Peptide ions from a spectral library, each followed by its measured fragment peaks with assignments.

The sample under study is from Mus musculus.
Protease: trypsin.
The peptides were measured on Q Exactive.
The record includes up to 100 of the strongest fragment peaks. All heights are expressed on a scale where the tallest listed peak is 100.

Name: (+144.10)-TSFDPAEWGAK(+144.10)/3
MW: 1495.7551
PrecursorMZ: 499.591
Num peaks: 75
102.055 5 Imm-E
110.071 7
120.081 2 Imm-F
130.065 8
132.081 6
136.076 2
141.102 2 int PA-CO
145.109 7 tag ion
157.061 1
159.092 49 Imm-W
169.097 3 int PA
170.060 8
175.119 2
183.149 2
185.092 1 int DP-CO
187.087 3
199.087 1
201.087 1 int AE
213.087 1 int DP
218.162 2 a1
227.082 2
228.182 2
243.164 2
244.108 2 int WG
246.157 4 b1
246.193 2
258.194 1
270.123 5
280.108 1
288.134 1
289.213 1
291.215 33 y1
294.666 11 y4-NH3++
298.118 2
298.140 4 int PAE
301.199 1
333.189 3 b2
346.672 3
360.249 1
362.252 20 y2
384.235 2
387.237 2
388.267 4
401.263 1 y3-H2O
404.298 3
417.270 3
419.273 57 y3
436.230 2
452.262 6 a3
454.278 3
459.305 2
462.247 2 b3-H2O
480.257 11 b3
485.320 4
497.284 2
549.318 2
550.318 2
565.311 1
571.359 2
577.274 3 b4-H2O
583.322 2
588.326 1 y4-NH3
593.282 5
594.282 5
595.284 100 b4
603.351 1
604.354 2
605.353 19 y4
692.337 6 b5
716.386 5 y5-H2O
734.397 5 y5
735.384 3 a6
763.375 10 b6
864.422 2 a7
892.418 6 b7
Confidence: high

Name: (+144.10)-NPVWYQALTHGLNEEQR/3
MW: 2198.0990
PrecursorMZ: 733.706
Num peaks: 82
101.071 2 Imm-Q
110.071 10 Imm-H
136.076 6 Imm-Y
145.108 14 tag ion
158.092 1 y1-NH3
159.092 6 Imm-W
169.133 3
175.119 5 y1
195.087 2
197.129 3
215.139 1
230.198 6
231.157 3 a1
239.114 2
258.193 20
259.152 9 b1
286.152 2 y2-NH3
291.215 5
292.129 3
294.144 2
303.177 7 y2
311.171 3
322.155 3
350.150 2
356.205 2 b2
360.191 1
363.166 1 int YQA
378.201 1
383.208 3 int PVW
388.715 1
393.262 2
395.722 1
420.256 2
421.257 16
427.279 2 a3
432.220 3 y3
438.283 2
455.273 13 b3
477.271 1
478.209 1 int WYQ
478.279 19
478.315 3
488.299 1
488.755 4
489.256 6
491.739 3 y8++
494.309 7
503.291 4
504.294 100
521.303 5
522.304 63
546.267 1 int PVWY
561.261 1 y4
563.367 7
589.383 7
591.363 15
597.363 2
607.394 19
613.360 2 a4
616.377 2
617.378 45
634.397 2
635.389 36
641.352 9 b4
658.278 2 y5-NH3
674.330 1 int PVWYQ
675.303 3 y5
706.464 3
745.366 1 int PVWYQA
788.390 4 y6
804.417 5 b5
845.411 19 y7
932.477 3 b6
965.443 1 y8-NH3
982.469 10 y8
1003.515 3 b7
1083.517 9 y9
1196.602 4 y10
1267.639 4 y11
1378.677 1 y12-NH3
1395.695 2 y12
1558.763 2 y13
Confidence: high

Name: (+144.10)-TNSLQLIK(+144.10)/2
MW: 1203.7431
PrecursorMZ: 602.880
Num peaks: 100
101.071 8 Imm-Q
102.055 4
110.071 52
112.087 7
120.081 13
129.066 4
133.043 5
136.076 22
145.109 44 tag ion
158.093 13
159.091 5
163.118 35
173.128 4
175.119 70
178.211 4
183.149 5
188.151 5
199.108 5
199.180 4
201.123 7
213.087 4
214.144 5
216.097 4
218.161 19 a1
226.119 4
227.103 8
228.183 7
242.150 10
246.156 22 b1
246.193 5
258.193 8
260.136 6
266.124 6
271.176 5
274.151 6
280.177 5
288.203 10
291.215 100 y1
303.130 4
315.166 4 int NSL
329.182 5 int SLQ
345.225 5
355.233 4 int LQL
360.201 10 b2
370.171 4
388.267 14
394.232 7
401.287 13
403.204 5
404.298 45 y2
411.751 6
419.238 7 a3
429.221 24 b3-H2O
447.231 23 b3
458.308 8
474.268 4
485.321 12
494.219 7
500.261 4
500.320 5
516.291 16
517.383 29 y3
522.214 5
532.323 9 a4
542.306 18 b4-H2O
548.948 4
556.310 4
557.377 11
560.315 13 b4
577.345 6
594.366 5 p-NH3++
622.276 8
627.430 6 y4-H2O
628.416 15 y4-NH3
645.440 14 y4
650.270 5
656.322 9
668.410 4
676.303 4
685.437 20
688.375 38 b5
719.366 4
728.335 8
750.367 7
750.868 8
758.531 8 y5
791.392 5
801.463 13 b6
819.383 4
822.495 9
822.915 4
823.424 5
845.561 7 y6
947.422 8
959.596 10 y7
1031.468 5
1042.640 4
1060.654 36
1099.444 5
1100.453 6
Confidence: high

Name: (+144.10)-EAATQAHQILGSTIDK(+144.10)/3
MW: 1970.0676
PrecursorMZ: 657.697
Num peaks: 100
101.071 6 Imm-Q
110.071 72 Imm-H
129.066 4
136.076 3
145.108 19 tag ion
155.093 6
163.118 3
175.119 5
181.108 6 int AH-CO
196.144 3
197.128 4
199.180 3
209.103 4 int AH
214.155 7 int QI-CO
228.098 3
228.182 5
230.114 2 int TQ
242.150 3 int QI
246.157 8 a1
246.193 3
249.098 2
250.135 2
266.125 15 int HQ
274.152 11 b1
274.187 2 y1-NH3
290.212 2
291.215 100 y1
308.173 2
314.165 5
315.217 2
323.170 4
331.190 2
335.149 3
337.163 5 int QAH
341.182 5
345.189 8 b2
358.688 2
378.247 2
379.209 2 int HQI
386.253 7
388.232 5 a3
404.299 4
404.707 2
406.242 33 y2
413.220 37
416.226 22 b3
426.724 3
427.218 40 b7++
435.731 53
473.247 3
477.250 14
482.241 3 b8-H2O++
482.735 4 b8-NH3++
485.322 4
490.746 3
491.247 73 b8++
491.329 4
499.264 18 b4-H2O
516.291 3
517.274 13 b4
519.326 14 y3
525.278 7
533.792 5
534.300 11
547.790 9 b9++
568.358 6
601.306 4
610.842 3
617.338 6 a5
619.296 2
620.374 12 y4
627.323 19 b5-H2O
645.333 47 b5
688.375 6 a6
698.358 5 b6-H2O
699.344 2 b6-NH3
707.407 12 y5
708.342 3
709.327 2
715.368 3
716.370 77 b6
725.434 2
726.353 2
746.419 5 y6-H2O
764.428 40 y6
825.435 5 a7
837.382 3
853.429 9 b7
855.469 3
859.501 4 y7-H2O
877.512 31 y7
909.487 2
966.502 2
981.489 2 b8
983.527 2
990.597 14 y8
1101.630 5 y9-NH3
1118.653 3 y9
1169.612 5
1172.508 2
Confidence: high